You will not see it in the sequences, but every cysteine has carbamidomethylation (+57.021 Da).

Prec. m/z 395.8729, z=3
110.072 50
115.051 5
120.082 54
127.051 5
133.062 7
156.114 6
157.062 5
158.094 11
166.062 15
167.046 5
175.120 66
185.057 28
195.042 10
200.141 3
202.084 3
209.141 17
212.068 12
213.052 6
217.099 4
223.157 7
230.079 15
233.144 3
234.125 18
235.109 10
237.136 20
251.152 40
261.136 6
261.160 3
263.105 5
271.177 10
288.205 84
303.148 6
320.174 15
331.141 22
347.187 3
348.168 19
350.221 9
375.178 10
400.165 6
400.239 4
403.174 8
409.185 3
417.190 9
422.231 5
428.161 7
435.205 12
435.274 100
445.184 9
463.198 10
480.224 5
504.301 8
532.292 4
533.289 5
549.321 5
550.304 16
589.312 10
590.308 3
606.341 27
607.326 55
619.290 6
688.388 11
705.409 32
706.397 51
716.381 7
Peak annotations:
- imm(H), 110.072
- imm(F), 120.082
- y1-NH3, 158.094
- y1, 175.120
- a2, 202.084
- int(HV-CO), 209.141
- b2-H2O, 212.068
- b2-NH3, 213.052
- int(IH-CO), 223.157
- b2, 230.079
- int(N[+0.9840]F-CO), 235.109
- int(HV), 237.136
- int(IH), 251.152
- int(FL), 261.160
- int(N[+0.9840]F), 263.105
- y2-NH3, 271.177
- y2, 288.205
- int(IHV), 350.221
- int(HVGN[+0.9840]), 409.185
- y7++, 422.231
- y3, 435.274
- b4-NH3, 463.198
- b4, 480.224
- y4-H2O, 532.292
- y4, 550.304
- y5, 607.326
- b6-NH3, 619.290
- y6, 706.397
ID: DNIHVGN[+0.9840]FLR
Reliability: almost certain, 99%
Elemental formula: C52H80N16O16 | Backbone bonds with an ion: 8 of 9 | From protein: DNA-directed primase/polymerase protein (PRIMPOL, Q96LW4) | Residues: 181-190 | Order taken from the database: D1-N2

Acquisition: The sample was sourced from Homo sapiens. Proteins were subjected to digestion with trypsin. These are HCD spectra.